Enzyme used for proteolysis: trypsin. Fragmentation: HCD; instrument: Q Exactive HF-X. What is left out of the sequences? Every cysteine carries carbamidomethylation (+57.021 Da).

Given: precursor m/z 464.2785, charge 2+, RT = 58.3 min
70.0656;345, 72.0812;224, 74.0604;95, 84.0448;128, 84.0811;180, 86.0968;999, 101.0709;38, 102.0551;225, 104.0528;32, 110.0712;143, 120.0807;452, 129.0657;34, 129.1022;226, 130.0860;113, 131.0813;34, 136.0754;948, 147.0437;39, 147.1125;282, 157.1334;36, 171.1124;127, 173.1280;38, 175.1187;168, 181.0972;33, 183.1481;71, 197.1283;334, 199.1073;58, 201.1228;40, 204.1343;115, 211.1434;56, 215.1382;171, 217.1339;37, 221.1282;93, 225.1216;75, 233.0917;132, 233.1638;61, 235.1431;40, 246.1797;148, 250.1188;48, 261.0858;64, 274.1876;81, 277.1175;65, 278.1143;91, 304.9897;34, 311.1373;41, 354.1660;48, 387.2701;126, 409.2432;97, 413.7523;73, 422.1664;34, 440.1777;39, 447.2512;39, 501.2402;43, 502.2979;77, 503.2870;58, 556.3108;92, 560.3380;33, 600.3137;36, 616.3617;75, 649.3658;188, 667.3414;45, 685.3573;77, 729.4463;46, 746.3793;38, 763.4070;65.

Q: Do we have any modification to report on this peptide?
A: No, none to report.

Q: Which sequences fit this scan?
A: TPLLALDGK (0.99)

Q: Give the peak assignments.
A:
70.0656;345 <imm P>, 72.0812;224 <unknown>, 74.0604;95 <a1>, 84.0448;128 <unknown>, 84.0811;180 <imm K-NH3>, 86.0968;999 <imm L/I>, 101.0709;38 <unknown>, 102.0551;225 <unknown>, 104.0528;32 <unknown>, 110.0712;143 <unknown>, 120.0807;452 <unknown>, 129.0657;34 <unknown>, 129.1022;226 <y1-H2O>, 130.0860;113 <y1-NH3>, 131.0813;34 <unknown>, 136.0754;948 <unknown>, 147.0437;39 <unknown>, 147.1125;282 <y1>, 157.1334;36 <unknown>, 171.1124;127 <a2>, 173.1280;38 <unknown>, 175.1187;168 <unknown>, 181.0972;33 <b2-H2O>, 183.1481;71 <unknown>, 197.1283;334 <unknown>, 199.1073;58 <b2>, 201.1228;40 <unknown>, 204.1343;115 <y2>, 211.1434;56 <unknown>, 215.1382;171 <unknown>, 217.1339;37 <unknown>, 221.1282;93 <unknown>, 225.1216;75 <unknown>, 233.0917;132 <unknown>, 233.1638;61 <unknown>, 235.1431;40 <unknown>, 246.1797;148 <unknown>, 250.1188;48 <unknown>, 261.0858;64 <unknown>, 274.1876;81 <unknown>, 277.1175;65 <unknown>, 278.1143;91 <unknown>, 304.9897;34 <unknown>, 311.1373;41 <unknown>, 354.1660;48 <unknown>, 387.2701;126 <unknown>, 409.2432;97 <unknown>, 413.7523;73 <y8(2+)>, 422.1664;34 <unknown>, 440.1777;39 <unknown>, 447.2512;39 <unknown>, 501.2402;43 <unknown>, 502.2979;77 <unknown>, 503.2870;58 <y5>, 556.3108;92 <unknown>, 560.3380;33 <unknown>, 600.3137;36 <unknown>, 616.3617;75 <y6>, 649.3658;188 <unknown>, 667.3414;45 <unknown>, 685.3573;77 <unknown>, 729.4463;46 <y7>, 746.3793;38 <unknown>, 763.4070;65 <unknown>.

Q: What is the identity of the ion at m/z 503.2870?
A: Ion: y5. m/z: 503.2870. Corresponds to the last 5 residues (ALDGK), charge 1+.